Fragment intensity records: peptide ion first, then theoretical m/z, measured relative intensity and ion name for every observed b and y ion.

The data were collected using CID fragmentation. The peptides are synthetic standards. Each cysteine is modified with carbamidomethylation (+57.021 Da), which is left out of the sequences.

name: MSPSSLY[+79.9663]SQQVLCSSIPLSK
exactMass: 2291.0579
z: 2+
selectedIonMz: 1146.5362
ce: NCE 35
m_z: [347.229, 403.165, 444.282, 557.366, 603.281, 644.398, 680.369, 723.885, 731.430, 845.400, 846.310, 891.460, 901.942, 945.458, 988.974, 1004.544, 1037.500, 1061.401, 1081.016, 1103.613, 1189.459, 1231.672, 1288.528, 1359.730, 1401.612, 1446.762, 1561.643, 1648.675, 1689.792, 1802.876, 1848.791, 1889.908]
h: [1.0, 1.0, 68.0, 4.0, 3.0, 8.0, 2.0, 2.0, 17.0, 3.0, 10.0, 35.0, 7.0, 4.0, 3.0, 53.0, 100.0, 5.0, 12.0, 29.0, 7.0, 16.0, 28.0, 8.0, 19.0, 34.0, 9.0, 3.0, 21.0, 2.0, 26.0, 7.0]
ion: ["y3", "b4", "y4", "y5", "b6", "y6", "y12^2", "y13^2", "y7", "y14^2", "b7", "y8", "y15^2", "y16^2", "y17^2", "y9", "y18^2", "b9", "y19^2", "y10", "b10", "y11", "b11", "y12", "b12", "y13", "b13", "b14", "y14", "y15", "b16", "y16"]

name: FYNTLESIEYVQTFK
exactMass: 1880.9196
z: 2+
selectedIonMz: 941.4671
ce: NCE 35
m_z: [294.181, 311.139, 395.229, 425.182, 523.287, 526.230, 622.356, 639.314, 768.356, 785.419, 786.401, 855.388, 867.933, 914.462, 968.472, 1027.546, 1097.515, 1114.578, 1243.620, 1260.578, 1356.705, 1359.647, 1457.752, 1487.705, 1571.795, 1588.753, 1735.821]
h: [2.0, 4.0, 14.0, 4.0, 28.0, 6.0, 33.0, 15.0, 18.0, 45.0, 23.0, 6.0, 1.0, 76.0, 7.0, 22.0, 15.0, 68.0, 100.0, 11.0, 16.0, 23.0, 9.0, 9.0, 8.0, 4.0, 3.0]
ion: ["y2", "b2", "y3", "b3", "y4", "b4", "y5", "b5", "b6", "y6", "y13^2", "b7", "y14^2", "y7", "b8", "y8", "b9", "y9", "y10", "b10", "y11", "b11", "y12", "b12", "y13", "b13", "b14"]

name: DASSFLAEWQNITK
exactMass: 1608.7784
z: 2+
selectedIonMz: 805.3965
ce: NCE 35
m_z: [248.160, 274.103, 361.245, 459.738, 475.287, 508.204, 551.798, 603.346, 621.288, 625.332, 668.848, 692.325, 712.364, 789.425, 821.368, 918.468, 989.505, 1007.447, 1102.589, 1135.505, 1249.548, 1336.690, 1362.632, 1463.680]
h: [13.0, 2.0, 7.0, 1.0, 54.0, 8.0, 2.0, 60.0, 27.0, 2.0, 5.0, 28.0, 7.0, 71.0, 20.0, 72.0, 100.0, 38.0, 45.0, 29.0, 16.0, 4.0, 35.0, 14.0]
ion: ["y2", "b3", "y3", "y7^2", "y4", "b5", "y9^2", "y5", "b6", "y10^2", "y11^2", "b7", "y12^2", "y6", "b8", "y7", "y8", "b9", "y9", "b10", "b11", "y11", "b12", "b13"]

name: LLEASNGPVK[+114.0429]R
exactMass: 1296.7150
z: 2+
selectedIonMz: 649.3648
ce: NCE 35
m_z: [227.175, 335.703, 356.218, 392.725, 417.257, 427.255, 436.241, 471.759, 514.287, 516.325, 536.281, 562.309, 592.823, 613.378, 628.330, 670.399, 685.352, 784.442, 871.474, 881.473, 942.512, 1071.554, 1123.611]
h: [28.0, 1.0, 25.0, 4.0, 39.0, 22.0, 8.0, 22.0, 12.0, 5.0, 75.0, 3.0, 47.0, 72.0, 25.0, 100.0, 11.0, 62.0, 82.0, 10.0, 58.0, 34.0, 33.0]
ion: ["b2", "y5^2", "b3", "y6^2", "y2", "b4", "y7^2", "y8^2", "b5", "y3", "y9^2", "b10^2", "y10^2", "y4", "b6", "y5", "b7", "y6", "y7", "b9", "y8", "y9", "b10"]

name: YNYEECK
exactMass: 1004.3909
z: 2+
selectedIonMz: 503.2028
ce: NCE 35
m_z: [147.113, 278.114, 307.143, 364.650, 421.671, 436.186, 441.177, 565.229, 570.219, 699.262, 728.292, 842.335, 859.293]
h: [2.0, 35.0, 9.0, 3.0, 2.0, 12.0, 9.0, 22.0, 3.0, 4.0, 100.0, 14.0, 2.0]
ion: ["y1", "b2", "y2", "y5^2", "y6^2", "y3", "b3", "y4", "b4", "b5", "y5", "y6", "b6"]

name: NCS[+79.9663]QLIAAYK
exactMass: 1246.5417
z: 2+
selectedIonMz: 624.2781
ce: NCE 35
m_z: [275.081, 283.171, 310.176, 339.713, 381.213, 403.742, 442.079, 452.250, 487.241, 565.334, 570.138, 678.419, 683.222, 796.306, 806.477, 867.343, 938.380, 973.475, 1101.443, 1133.506]
h: [24.0, 4.0, 31.0, 6.0, 39.0, 6.0, 10.0, 100.0, 8.0, 45.0, 41.0, 22.0, 14.0, 14.0, 22.0, 9.0, 15.0, 25.0, 17.0, 2.0]
ion: ["b2", "y5^2", "y2", "y6^2", "y3", "y7^2", "b3", "y4", "y8^2", "y5", "b4", "y6", "b5", "b6", "y7", "b7", "b8", "y8", "b9", "y9"]

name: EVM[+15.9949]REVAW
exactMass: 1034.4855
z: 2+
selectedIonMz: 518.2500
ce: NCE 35
m_z: [205.097, 229.118, 276.134, 375.203, 376.154, 380.687, 404.195, 416.205, 453.729, 504.245, 532.255, 660.346, 661.297, 760.366, 807.382, 831.403]
h: [100.0, 3.4, 88.5, 3.4, 3.4, 3.4, 2.3, 14.9, 5.7, 13.8, 1.1, 6.9, 8.0, 59.8, 11.5, 98.8]
ion: ["y1", "b2", "y2", "y3", "b3", "b6^2", "y6^2", "b7^2", "y7^2", "y4", "b4", "y5", "b5", "b6", "y6", "b7"]

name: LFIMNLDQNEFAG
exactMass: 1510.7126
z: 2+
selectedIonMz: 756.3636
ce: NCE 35
m_z: [261.160, 294.145, 374.244, 423.187, 505.284, 537.230, 619.327, 665.289, 732.411, 780.316, 847.438, 893.400, 975.497, 1007.443, 1138.483, 1218.582, 1365.651]
h: [12.1, 18.2, 36.4, 9.1, 15.1, 3.0, 30.3, 9.1, 100.0, 66.6, 12.1, 18.2, 18.2, 27.3, 27.3, 63.6, 36.4]
ion: ["b2", "y3", "b3", "y4", "b4", "y5", "b5", "y6", "b6", "y7", "b7", "y8", "b8", "y9", "y10", "b10", "b11"]